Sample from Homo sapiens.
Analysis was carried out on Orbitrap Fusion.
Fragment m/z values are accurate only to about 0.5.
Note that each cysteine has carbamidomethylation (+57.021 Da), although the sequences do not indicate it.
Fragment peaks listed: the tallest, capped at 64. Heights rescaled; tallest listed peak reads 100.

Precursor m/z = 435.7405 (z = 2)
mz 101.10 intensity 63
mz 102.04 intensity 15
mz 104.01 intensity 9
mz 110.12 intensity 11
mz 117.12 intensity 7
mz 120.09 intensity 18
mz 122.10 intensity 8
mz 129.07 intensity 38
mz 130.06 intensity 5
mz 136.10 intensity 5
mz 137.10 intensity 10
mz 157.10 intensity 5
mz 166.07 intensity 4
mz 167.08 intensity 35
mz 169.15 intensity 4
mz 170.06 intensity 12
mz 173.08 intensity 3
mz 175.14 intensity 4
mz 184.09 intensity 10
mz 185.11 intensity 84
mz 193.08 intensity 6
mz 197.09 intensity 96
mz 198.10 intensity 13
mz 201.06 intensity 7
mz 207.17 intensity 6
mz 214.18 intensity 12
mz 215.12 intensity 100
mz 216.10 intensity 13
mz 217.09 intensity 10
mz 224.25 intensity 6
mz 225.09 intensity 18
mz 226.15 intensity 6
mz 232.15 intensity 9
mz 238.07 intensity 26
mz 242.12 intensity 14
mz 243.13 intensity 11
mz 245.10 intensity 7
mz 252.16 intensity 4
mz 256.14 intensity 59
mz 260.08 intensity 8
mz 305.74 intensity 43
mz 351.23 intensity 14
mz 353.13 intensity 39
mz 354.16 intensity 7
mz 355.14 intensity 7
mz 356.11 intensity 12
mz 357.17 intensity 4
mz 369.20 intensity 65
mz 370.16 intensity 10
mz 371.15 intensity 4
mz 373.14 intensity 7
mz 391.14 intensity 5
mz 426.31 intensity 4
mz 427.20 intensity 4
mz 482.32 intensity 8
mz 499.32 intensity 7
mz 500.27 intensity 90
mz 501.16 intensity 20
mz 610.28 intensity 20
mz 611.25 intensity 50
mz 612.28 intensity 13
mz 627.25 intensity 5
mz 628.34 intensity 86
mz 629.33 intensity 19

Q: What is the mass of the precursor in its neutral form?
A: Evaluating 2 × (m/z − 1.00728) gives 869.466 Da.

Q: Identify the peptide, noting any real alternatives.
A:
* EIQMLAR(+10) - very strong

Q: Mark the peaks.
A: 185.11 -> y(1); 256.14 -> y(2); 369.20 -> y(3); 500.27 -> y(4); 628.34 -> y(5); 243.13 -> b(2); 167.08 -> y(1)-H2O; 238.07 -> y(2)-H2O; 351.23 -> y(3)-H2O; 225.09 -> b(2)-H2O; 353.13 -> b(3)-H2O; 215.12 -> a(2); 104.01 -> imm M; 370.16 -> y(3) 13C; 501.16 -> y(4) 13C; 629.33 -> y(5) 13C

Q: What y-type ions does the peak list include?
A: y1, y2, y3, y4 and y5.

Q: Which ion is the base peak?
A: For m/z 215.12, the assignment is a(2): the first 2 residues (EI), charge 1+, minus CO.

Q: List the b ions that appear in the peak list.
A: b2.

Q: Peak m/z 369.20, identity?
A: m/z 369.20: y(3), the last 3 residues (LAR), charge 1+.